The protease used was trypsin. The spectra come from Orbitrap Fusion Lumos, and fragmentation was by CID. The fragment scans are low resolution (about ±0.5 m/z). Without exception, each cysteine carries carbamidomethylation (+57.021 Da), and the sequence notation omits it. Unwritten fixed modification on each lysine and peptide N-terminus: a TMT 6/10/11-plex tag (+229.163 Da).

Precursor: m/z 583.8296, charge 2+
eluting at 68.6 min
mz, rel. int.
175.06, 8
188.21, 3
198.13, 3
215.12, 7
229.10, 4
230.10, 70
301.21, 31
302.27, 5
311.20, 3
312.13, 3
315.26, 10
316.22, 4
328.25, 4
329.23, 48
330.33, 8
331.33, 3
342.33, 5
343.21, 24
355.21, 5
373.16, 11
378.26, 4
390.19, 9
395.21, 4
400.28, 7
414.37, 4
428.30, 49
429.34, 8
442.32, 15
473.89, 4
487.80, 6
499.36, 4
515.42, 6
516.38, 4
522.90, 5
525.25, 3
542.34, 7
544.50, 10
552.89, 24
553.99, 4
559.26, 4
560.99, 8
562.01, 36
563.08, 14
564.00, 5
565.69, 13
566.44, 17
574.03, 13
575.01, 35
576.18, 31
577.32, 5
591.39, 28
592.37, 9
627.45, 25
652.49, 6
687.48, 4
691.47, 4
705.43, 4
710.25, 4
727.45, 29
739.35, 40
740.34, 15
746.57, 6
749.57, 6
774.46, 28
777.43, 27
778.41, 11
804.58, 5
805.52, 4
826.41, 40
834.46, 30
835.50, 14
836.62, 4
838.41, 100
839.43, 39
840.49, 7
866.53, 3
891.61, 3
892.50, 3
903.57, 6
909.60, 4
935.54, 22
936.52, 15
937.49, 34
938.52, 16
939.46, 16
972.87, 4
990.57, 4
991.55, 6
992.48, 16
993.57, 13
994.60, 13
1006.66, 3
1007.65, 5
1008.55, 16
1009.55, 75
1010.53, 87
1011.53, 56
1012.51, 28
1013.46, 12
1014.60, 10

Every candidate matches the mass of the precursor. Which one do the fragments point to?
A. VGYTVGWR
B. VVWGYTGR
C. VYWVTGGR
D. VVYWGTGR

D fits best. For the b and y ions, the match counts are 5 for A, 9 for B, 7 for C and 12 for D.

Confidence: almost certain, 99%
Explained peaks:
m/z 175.06: y(1)
m/z 215.12: y(2)-17
m/z 301.21: a(1)
m/z 315.26: y(3)-18
m/z 329.23: b(1)
m/z 373.16: y(4)-17
m/z 390.19: y(4)
m/z 400.28: a(2)
m/z 428.30: b(2)
m/z 429.34: b(2) M+1
m/z 559.26: y(5)-17
m/z 575.01: parent-18^2+
m/z 591.39: b(3)
m/z 592.37: b(3) M+1
m/z 739.35: y(6)
m/z 740.34: y(6) M+1
m/z 777.43: b(4)
m/z 778.41: b(4) M+1
m/z 834.46: b(5)
m/z 835.50: b(5) M+1
m/z 838.41: y(7)
m/z 839.43: y(7) M+1
m/z 935.54: b(6)
m/z 936.52: b(6) M+1
m/z 992.48: b(7)
m/z 993.57: b(7) M+1